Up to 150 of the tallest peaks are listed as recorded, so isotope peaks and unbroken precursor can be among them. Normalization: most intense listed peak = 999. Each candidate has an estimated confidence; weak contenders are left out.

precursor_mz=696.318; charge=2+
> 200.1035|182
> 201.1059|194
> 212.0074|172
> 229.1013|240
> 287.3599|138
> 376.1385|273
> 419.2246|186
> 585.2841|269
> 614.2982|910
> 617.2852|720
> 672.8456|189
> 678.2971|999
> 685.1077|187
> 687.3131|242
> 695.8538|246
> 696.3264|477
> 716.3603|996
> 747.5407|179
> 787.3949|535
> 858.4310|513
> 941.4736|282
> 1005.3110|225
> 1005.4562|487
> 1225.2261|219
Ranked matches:
  GTPMM[+15.9949]AAPAEANSK (0.85)
  something unlisted (0.15)
Modified residues: oxidation on M5 | Theoretical neutral mass: 1390.6221 Da | Intensity explained: 54% | Bond coverage: 6 of 13 | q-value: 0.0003 | Source protein: DNA repair and recombination protein RAD52 (RAD52, P06778) | Neutral mass: 1390.621 Da
Assigned peaks: internal-PM-CO at 201.11, internal-PM at 229.10, internal-PMM[+15.9949] at 376.14, y4 at 419.22, y12-CH4SO(2+) at 585.28, y12(2+) at 617.29, prec-H2O(2+) at 687.31, y7 at 716.36, y8 at 787.39, y9 at 858.43, y10-CH4SO at 941.47, y10 at 1005.46

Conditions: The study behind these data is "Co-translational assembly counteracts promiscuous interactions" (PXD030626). The analysed material came from Saccharomyces cerevisiae. Conditions of this sample: material: affinity pull-down eluate. Digestion of the proteins employed trypsin. The experiment used Orbitrap Fusion Lumos as its mass spectrometer. The peak lists were processed by MaxQuant, which moves fragments of known charge to their 1+ m/z.